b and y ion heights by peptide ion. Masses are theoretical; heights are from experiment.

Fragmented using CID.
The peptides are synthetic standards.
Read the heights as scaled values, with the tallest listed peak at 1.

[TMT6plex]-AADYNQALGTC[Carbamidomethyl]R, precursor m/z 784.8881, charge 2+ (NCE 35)
[301.207 0.13][b1+] [335.150 0.02][y2+] [372.244 0.09][b2+] [436.197 0.01][y3+] [487.271 1.00][b3+] [493.219 0.10][y4+]
[606.303 0.07][y5+] [650.335 0.07][b4+] [677.340 0.10][y6+] [764.378 0.22][b5+] [805.398 0.03][y7+] [892.436 0.10][b6+]
[919.441 0.08][y8+] [963.473 0.15][b7+] [1076.557 0.22][b8+] [1082.505 0.88][y9+] [1133.579 0.05][b9+] [1197.532 0.11][y10+]
[1234.627 0.04][b10+] [1268.569 0.15][y11+] [1394.657 0.04][b11+]

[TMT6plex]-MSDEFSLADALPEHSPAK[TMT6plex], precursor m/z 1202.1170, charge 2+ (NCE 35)
[361.211 0.02][b1+] [376.276 0.07][y1+] [447.313 0.02][y2+] [448.243 0.01][b2+] [544.366 0.32][y3+] [563.270 0.27][b3+]
[631.398 0.23][y4+] [692.312 0.10][b4+] [768.457 0.20][y5+] [839.381 0.12][b5+] [886.922 0.01][b14++] [897.499 0.02][y6+]
[920.986 0.02][y15++] [926.413 0.12][b6+] [930.438 0.02][b15++] [994.552 1.00][y7+] [1014.483 0.02][b17++] [1022.015 0.11][y17++]
[1039.497 0.19][b7+] [1107.636 0.13][y8+] [1110.534 0.19][b8+] [1178.673 0.56][y9+] [1225.561 0.71][b9+] [1293.700 0.13][y10+]
[1296.598 0.35][b10+] [1364.737 0.11][y11+] [1409.682 0.65][b11+] [1477.821 0.05][y12+] [1506.735 0.02][b12+] [1564.853 0.06][y13+]
[1635.777 0.07][b13+] [1711.922 0.03][y14+] [1772.836 0.07][b14+] [1840.964 0.08][y15+] [1859.868 0.08][b15+] [1955.991 0.01][y16+]

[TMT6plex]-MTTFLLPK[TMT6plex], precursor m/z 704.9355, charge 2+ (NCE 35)
[361.211 0.09][b1+] [376.276 0.11][y1+] [462.258 0.07][b2+] [473.328 1.00][y2+] [474.310 0.15][y6++] [563.306 0.12][b3+]
[586.413 0.16][y3+] [710.374 0.13][b4+] [823.459 0.46][b5+] [846.565 0.10][y5+] [936.543 0.59][b6+] [947.613 0.08][y6+]
[1048.660 0.13][y7+]

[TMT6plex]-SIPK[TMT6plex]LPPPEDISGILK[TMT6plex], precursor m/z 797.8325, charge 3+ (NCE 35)
[317.202 0.07][b1+] [376.276 0.11][y1+] [430.286 0.13][b2+] [442.802 0.22][b4++] [489.360 0.23][y2+] [499.344 0.92][b5++]
[547.871 0.23][b6++] [552.329 0.02][y8++] [596.397 0.06][b7++] [600.855 0.02][y9++] [602.444 0.05][y3+] [649.382 0.25][y10++]
[659.465 0.19][y4+] [697.908 1.00][y11++] [709.445 0.10][b9++] [746.497 0.30][y5+] [754.450 0.04][y12++] [766.958 0.88][b10++]
[823.500 0.24][b11++] [859.581 0.38][y6+] [867.016 0.17][b12++] [884.597 0.08][b4+] [895.527 0.11][b13++] [933.079 0.03][y13++]
[952.069 0.26][b14++] [974.608 0.09][y7+] [981.606 0.15][y14++] [997.681 0.64][b5+] [1008.611 0.19][b15++] [1038.148 0.05][y15++]
[1094.734 0.02][b6+] [1103.651 0.06][y8+] [1200.704 0.17][y9+] [1297.756 0.21][y10+] [1394.809 0.38][y11+] [1507.893 0.02][y12+]
[1532.909 0.01][b10+]

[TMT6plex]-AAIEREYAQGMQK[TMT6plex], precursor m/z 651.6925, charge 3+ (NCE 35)
[301.207 0.04][b1+] [372.244 0.04][b2+] [376.276 0.11][y1+] [385.740 0.04][b5++] [450.261 0.05][b6++] [485.328 0.06][b3+]
[504.334 0.10][y2+] [531.793 0.03][b7++] [567.311 0.04][b8++] [614.371 0.11][b4+] [631.341 0.18][b9++] [635.375 0.07][y3+]
[659.851 0.06][b10++] [670.353 0.17][y9++] [692.396 0.19][y4+] [725.372 0.08][b11++] [734.874 0.03][y10++] [789.401 0.10][b12++]
[791.416 0.07][y11++] [820.455 0.06][y5+] [826.935 0.18][y12++] [891.492 0.14][y6+] [899.515 1.00][b6+] [1054.555 0.03][y7+]
[1062.578 0.01][b7+] [1133.615 0.02][b8+] [1183.598 0.03][y8+] [1261.674 0.01][b9+]